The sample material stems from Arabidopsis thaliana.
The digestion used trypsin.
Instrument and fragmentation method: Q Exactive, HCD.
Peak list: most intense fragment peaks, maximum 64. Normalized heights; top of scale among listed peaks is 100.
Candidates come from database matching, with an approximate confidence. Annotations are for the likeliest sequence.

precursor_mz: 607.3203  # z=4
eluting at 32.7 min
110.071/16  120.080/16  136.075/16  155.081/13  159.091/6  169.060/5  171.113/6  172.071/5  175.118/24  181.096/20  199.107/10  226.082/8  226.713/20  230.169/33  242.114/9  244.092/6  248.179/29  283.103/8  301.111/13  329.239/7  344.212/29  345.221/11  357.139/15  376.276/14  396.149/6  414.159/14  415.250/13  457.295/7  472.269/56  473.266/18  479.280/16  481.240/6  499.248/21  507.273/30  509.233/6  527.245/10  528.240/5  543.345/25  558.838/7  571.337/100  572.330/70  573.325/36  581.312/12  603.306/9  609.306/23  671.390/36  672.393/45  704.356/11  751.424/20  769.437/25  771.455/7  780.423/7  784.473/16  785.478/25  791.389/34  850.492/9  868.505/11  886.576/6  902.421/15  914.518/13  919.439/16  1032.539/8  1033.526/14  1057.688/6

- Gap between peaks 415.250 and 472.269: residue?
  The two peaks differ by 57.019; this matches glycine (G), residue mass 57.021.

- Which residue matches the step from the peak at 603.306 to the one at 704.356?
  The gap is 101.050, which matches threonine (T), residue mass 101.048.

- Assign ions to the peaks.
  175.118 -> y1 +R, 345.221 -> y3 +AV, 603.306 -> y5 +EE, 704.356 -> y6 +T, 791.389 -> y7 +S, 919.439 -> y8 +Q, 1032.539 -> y9 +L, 344.212 -> b1 +[TMT6plex]-N, 415.250 -> b2 +A, 472.269 -> b3 +G, 571.337 -> b4 +V, 769.437 -> b6 +PT, 868.505 -> b7 +V, 902.421 -> y8-NH3, 1033.526 -> y21-NH3^2, 751.424 -> b6-H2O, 850.492 -> b7-H2O, 543.345 -> a4, 242.114 -> int(PGS), 357.139 -> int(PGSD), 414.159 -> int(PGSDG), 527.245 -> int(PGSDGL), 230.169 -> intact tag, 473.266 -> b3 M+1, 528.240 -> int(PGSDGL) M+1

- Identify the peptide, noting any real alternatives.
  [TMT6plex]-NAGVPTVPGSDGLLQSTEEAVR, confident, 99%

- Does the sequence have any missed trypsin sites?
  Count: 0.

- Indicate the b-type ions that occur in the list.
  b1, b2, b3, b4, b6 and b7.

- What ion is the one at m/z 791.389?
  The peak at m/z 791.389 comes from y7, that is, the last 7 residues (STEEAVR), charge 1+.